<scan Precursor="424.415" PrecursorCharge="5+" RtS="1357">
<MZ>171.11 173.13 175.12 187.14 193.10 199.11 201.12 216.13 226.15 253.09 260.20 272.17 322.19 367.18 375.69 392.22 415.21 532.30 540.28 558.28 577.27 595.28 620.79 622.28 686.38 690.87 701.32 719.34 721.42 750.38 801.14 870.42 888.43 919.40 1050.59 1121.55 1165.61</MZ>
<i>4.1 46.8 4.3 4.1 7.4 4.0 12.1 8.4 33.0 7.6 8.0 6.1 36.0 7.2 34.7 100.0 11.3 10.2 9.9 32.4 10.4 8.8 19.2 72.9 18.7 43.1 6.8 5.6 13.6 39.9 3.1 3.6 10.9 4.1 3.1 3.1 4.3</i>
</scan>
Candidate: GAEHVTIAVSGAHGGHTVDFR - 90%
PTMs: none | Elemental formula: C91H140N30O29 | Cleavages seen: 6 of 20 | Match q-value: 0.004 | Protein's organism: Mycolicibacterium smegmatis | Order not shown by the fragments: G1-T6, I7-V9, G11-H13, G14-D19
Peak identities: 175.12 = y1, 322.19 = y2, 888.43 = y8, 577.27 = y11++, 620.79 = y12++, 595.28 = b6, 870.42 = y8-H2O

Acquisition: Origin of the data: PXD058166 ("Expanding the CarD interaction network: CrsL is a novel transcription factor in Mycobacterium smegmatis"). organism=Mycolicibacterium smegmatis. Sample details: material: cells; genotype: ApeB-FLAG; treatment: anhydrotetracycline induction; dose: 10 ng/mL anhydrotetracycline; time: stationary phase (24 h); medium: Middlebrook 7H9 with 0.2% glycerol and 0.05% Tween 80; extract: anti-FLAG immunoprecipitation eluate. Cleaved with trypsin. For these measurements the instrument was Orbitrap Fusion Lumos and fragmentation was done by HCD.